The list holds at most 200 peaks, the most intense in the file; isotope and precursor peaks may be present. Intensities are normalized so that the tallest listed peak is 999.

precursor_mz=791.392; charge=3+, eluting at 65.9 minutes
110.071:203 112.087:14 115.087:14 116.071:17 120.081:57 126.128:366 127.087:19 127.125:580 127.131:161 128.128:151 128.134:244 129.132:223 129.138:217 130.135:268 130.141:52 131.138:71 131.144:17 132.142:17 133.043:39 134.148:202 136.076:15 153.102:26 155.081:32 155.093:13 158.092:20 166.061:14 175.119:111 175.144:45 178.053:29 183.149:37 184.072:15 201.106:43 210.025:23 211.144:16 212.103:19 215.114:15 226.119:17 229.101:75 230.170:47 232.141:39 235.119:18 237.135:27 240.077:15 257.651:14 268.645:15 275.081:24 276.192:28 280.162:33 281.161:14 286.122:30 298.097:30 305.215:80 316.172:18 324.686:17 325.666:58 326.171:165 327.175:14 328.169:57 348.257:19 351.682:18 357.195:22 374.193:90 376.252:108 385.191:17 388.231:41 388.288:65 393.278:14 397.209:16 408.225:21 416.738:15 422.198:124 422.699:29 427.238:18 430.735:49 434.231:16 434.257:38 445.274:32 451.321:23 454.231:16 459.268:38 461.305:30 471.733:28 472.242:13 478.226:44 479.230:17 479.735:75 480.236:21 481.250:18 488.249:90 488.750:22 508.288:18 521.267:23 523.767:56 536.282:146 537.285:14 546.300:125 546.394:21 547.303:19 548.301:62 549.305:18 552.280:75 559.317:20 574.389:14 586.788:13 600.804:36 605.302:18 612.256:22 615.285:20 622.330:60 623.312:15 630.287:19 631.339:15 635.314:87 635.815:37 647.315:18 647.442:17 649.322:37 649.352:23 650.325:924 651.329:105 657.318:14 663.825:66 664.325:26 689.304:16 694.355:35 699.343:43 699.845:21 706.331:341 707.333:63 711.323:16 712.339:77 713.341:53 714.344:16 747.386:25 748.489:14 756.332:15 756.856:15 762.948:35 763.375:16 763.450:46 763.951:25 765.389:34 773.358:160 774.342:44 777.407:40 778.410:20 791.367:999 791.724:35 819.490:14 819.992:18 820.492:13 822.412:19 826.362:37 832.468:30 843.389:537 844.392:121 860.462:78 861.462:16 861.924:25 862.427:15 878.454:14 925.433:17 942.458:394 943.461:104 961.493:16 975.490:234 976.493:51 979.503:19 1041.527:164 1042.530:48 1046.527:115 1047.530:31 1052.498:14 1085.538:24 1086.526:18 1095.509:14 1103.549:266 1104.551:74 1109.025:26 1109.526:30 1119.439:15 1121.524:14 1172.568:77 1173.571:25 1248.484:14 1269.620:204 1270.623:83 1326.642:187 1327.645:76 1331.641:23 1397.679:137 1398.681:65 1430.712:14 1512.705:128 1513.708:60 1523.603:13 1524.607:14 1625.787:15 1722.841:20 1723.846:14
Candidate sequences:
- (+304.21)-AC(+57.02)NPLDAGPMVVHC(+57.02)SAGVGR (99%)
Monoisotopic mass: 2371.1520 Da | Backbone bonds with an ion: 18 of 19 | Organism: Mus musculus | Observed mass: 2371.154 Da
Peak assignments: 175.119 y1, 232.141 y2, 388.231 y4, 459.268 y5, 546.300 y6, 706.331 y7, 843.389 y8, 422.198 y8²⁺, 942.458 y9, 471.733 y9²⁺, 1041.527 y10, 521.267 y10²⁺, 1172.568 y11, 586.788 y11²⁺, 1269.620 y12, 635.314 y12²⁺, 1326.642 y13, 663.825 y13²⁺, 1397.679 y14, 699.343 y14²⁺, 1512.705 y15, 756.856 y15²⁺, 1625.787 y16, 1722.841 y17, 861.924 y17²⁺, 376.252 b1, 536.282 b2, 650.325 b3, 747.386 b4, 860.462 b5, 975.490 b6, 1046.527 b7, 1103.549 b8, 1331.641 b10, 1430.712 b11, 158.092 y1-NH3, 215.114 y2-NH3, 689.304 y7-NH3, 826.362 y8-NH3, 925.433 y9-NH3, 1085.538 b8-H2O, 1086.526 b8-NH3, 348.257 a1, 508.288 a2, 622.330 a3, 832.468 a5, 127.087 int(GP-CO), 155.081 int(GP), 183.149 int(PL-CO), 201.106 int(PM-CO), 211.144 int(PL), 212.103 int(NP), 226.119 int(AGP), 229.101 int(PM), 237.135 int(VH), 275.081 int(C(+57.02)N), 286.122 int(GPM), 298.097 int(HC(+57.02)), 326.171 int(PLD), 328.169 int(PMV), 385.191 int(GPMV), 397.209 int(PLDA), 427.238 int(PMVV), 454.231 int(PLDAG), 110.071 immonium H, 112.087 immonium R-NH3, 133.043 immonium C(cam), 305.215 tag ion, 126.128 reporter ion, 127.125 reporter ion, 127.131 reporter ion, 128.128 reporter ion, 128.134 reporter ion, 129.132 reporter ion, 129.138 reporter ion, 130.135 reporter ion, 130.141 reporter ion, 131.138 reporter ion, 131.144 reporter ion, 132.142 reporter ion, 134.148 reporter ion, 327.175 int(PLD) iso1, 422.699 y8²⁺ iso1, 537.285 b2 iso1, 547.303 y6 iso1, 635.815 y12²⁺ iso1, 651.329 b3 iso1, 664.325 y13²⁺ iso1, 699.845 y14²⁺ iso1, 707.333 y7 iso1, 844.392 y8 iso1, 861.462 b5 iso1, 862.427 y17²⁺ iso1, 943.461 y9 iso1, 976.493 b6 iso1, 1042.530 y10 iso1, 1047.530 b7 iso1, 1104.551 b8 iso1, 1173.571 y11 iso1, 1270.623 y12 iso1, 1327.645 y13 iso1, 1398.681 y14 iso1, 1513.708 y15 iso1, 1723.846 y17 iso1

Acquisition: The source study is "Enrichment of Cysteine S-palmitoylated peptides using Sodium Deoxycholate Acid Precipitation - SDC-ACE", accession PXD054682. Species in the dataset: Acyrthosiphon pisum and Mus musculus. Conditions of this sample: material: tissue membrane protein fraction (pooled TMT mix of six tissues); tmt channels: kidney, heart, brain, liver, brown adipose tissue, white adipose tissue (2 replicates each), tissue mixture; extract: SDC-ACE enriched de-palmitoylated peptides; method: TMTpro labelling, high pH RP fractionation, Orbitrap Exploris 480, HCD; fraction: high pH fraction 05. Enzyme used for proteolysis: trypsin. Spectra were acquired by HCD fragmentation.